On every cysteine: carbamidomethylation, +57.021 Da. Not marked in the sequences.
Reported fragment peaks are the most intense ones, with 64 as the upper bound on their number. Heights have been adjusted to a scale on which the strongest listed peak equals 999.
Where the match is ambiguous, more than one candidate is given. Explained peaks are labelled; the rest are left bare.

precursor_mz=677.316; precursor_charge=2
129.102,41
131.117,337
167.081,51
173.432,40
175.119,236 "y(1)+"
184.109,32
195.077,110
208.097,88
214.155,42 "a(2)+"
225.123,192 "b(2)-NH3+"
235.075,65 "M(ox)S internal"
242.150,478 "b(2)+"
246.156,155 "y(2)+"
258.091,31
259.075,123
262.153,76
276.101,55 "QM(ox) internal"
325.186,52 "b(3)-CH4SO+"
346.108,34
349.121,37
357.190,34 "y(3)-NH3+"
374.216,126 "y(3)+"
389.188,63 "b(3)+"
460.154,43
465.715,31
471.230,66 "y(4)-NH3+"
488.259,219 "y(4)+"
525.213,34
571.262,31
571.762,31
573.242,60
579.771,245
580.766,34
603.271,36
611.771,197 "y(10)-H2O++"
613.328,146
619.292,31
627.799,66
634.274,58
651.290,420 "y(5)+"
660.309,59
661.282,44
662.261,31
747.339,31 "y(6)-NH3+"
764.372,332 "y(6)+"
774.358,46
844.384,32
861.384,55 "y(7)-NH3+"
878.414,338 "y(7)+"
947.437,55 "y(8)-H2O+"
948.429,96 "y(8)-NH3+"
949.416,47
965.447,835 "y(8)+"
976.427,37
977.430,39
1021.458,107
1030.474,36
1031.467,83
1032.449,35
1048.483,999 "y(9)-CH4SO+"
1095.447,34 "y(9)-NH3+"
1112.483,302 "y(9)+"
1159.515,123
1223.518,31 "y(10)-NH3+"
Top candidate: IQM(ox)SNLM(diox)NQAR (prob. 0.90)
Modified residues: oxidation on M3 and dioxidation on M7; Protein match: V-type proton ATPase subunit E 1 (Atp6v1e1, P50518); Observed mass: 1352.617 Da; Residues the ladder does not order: I1-Q2

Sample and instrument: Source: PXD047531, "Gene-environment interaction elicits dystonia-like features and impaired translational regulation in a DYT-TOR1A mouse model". Sample origin: Mus musculus. Experimental condition: material: cerebral cortex; treatment: naive (no nerve injury); fraction: 5. Protein digestion was performed with trypsin. The mass spectrometer used was Orbitrap Fusion, with HCD as the fragmentation method.